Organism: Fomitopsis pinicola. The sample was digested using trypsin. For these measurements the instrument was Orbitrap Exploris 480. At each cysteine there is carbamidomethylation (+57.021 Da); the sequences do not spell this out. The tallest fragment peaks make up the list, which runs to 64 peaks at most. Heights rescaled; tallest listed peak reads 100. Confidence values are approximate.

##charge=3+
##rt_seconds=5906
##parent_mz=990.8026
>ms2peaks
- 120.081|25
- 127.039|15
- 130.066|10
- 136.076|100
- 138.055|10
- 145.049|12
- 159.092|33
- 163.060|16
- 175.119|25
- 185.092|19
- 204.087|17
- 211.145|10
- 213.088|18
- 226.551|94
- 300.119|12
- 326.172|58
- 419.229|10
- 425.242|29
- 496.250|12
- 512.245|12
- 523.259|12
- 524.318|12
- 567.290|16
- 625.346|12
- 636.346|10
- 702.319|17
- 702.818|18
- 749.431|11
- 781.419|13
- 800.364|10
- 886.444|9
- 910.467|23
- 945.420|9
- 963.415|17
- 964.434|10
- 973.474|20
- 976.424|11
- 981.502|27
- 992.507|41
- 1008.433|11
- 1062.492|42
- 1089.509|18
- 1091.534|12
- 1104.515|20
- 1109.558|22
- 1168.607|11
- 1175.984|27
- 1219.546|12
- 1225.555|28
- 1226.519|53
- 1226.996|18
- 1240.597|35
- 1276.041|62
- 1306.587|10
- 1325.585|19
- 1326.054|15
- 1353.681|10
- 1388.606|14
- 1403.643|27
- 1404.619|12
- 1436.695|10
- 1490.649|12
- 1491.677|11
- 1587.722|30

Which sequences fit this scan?
HAFDIESYVYYTQIMQAETLASAYR
Conf.: 0.99

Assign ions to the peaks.
imm. Y: 136.076
b9: 1062.492
y11: 1240.597
b10: 1225.555
y9: 981.502
imm. F: 120.081
y1: 175.119
y8: 910.467
y10: 1109.558
b8: 963.415
y5: 567.290
b11: 1388.606
y7: 781.419
y4: 496.250
y10-H2O: 1091.534
y12: 1353.681
b7: 800.364
b8-H2O: 945.420

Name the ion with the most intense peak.
The peak at m/z 136.076 is assigned to imm. Y, which represents the immonium ion of tyrosine.

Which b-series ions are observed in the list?
b7, b8, b9, b10 and b11.